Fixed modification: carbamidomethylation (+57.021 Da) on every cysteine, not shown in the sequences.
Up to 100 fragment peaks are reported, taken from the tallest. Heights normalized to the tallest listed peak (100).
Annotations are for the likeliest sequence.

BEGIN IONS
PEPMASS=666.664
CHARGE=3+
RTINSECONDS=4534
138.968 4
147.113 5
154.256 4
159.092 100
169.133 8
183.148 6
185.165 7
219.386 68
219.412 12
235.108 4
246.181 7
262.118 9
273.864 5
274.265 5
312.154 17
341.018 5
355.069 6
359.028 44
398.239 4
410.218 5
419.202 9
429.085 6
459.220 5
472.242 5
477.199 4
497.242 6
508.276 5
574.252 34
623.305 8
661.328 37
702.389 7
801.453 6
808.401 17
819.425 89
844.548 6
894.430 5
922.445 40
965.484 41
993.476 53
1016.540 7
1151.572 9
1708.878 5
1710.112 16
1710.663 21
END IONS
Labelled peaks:
- y1, 147.113
- imm. W, 159.092
- y2, 246.181
- internal-FN, 262.118
- y5^2+, 312.154
- y7^2+, 410.218
- b3, 419.202
- internal-PVDF, 459.220
- internal-VDFD, 477.199
- b8^2+, 497.242
- y4, 508.276
- internal-PVDFD, 574.252
- y5, 623.305
- b5, 661.328
- b6, 808.401
- y7, 819.425
- b7, 922.445
- a8, 965.484
- b8, 993.476
Best match: RFDIEFNAWPVDFDVK (firm, 99%)
Elemental formula: C95H132N22O26
Monoisotopic mass: 1996.9683 Da
Matched intensity: 64%
Bonds covered: 10 of 15
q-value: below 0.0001
Protein's organism: Drosophila melanogaster
Measured neutral mass: 1996.970 Da
Order not shown by the fragments: R1-D3, I4-E5, P10-V11, F13-D14

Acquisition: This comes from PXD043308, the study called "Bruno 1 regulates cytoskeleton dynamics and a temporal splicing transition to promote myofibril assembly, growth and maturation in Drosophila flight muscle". The sample was prepared from Drosophila melanogaster. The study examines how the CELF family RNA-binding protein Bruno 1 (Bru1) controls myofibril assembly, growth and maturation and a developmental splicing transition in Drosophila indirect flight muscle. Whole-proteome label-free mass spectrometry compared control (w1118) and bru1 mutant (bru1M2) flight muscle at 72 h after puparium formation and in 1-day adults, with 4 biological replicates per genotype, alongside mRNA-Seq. The sample: material: flight muscle. The protease used was trypsin. Instrument and fragmentation method: Q Exactive HF, HCD.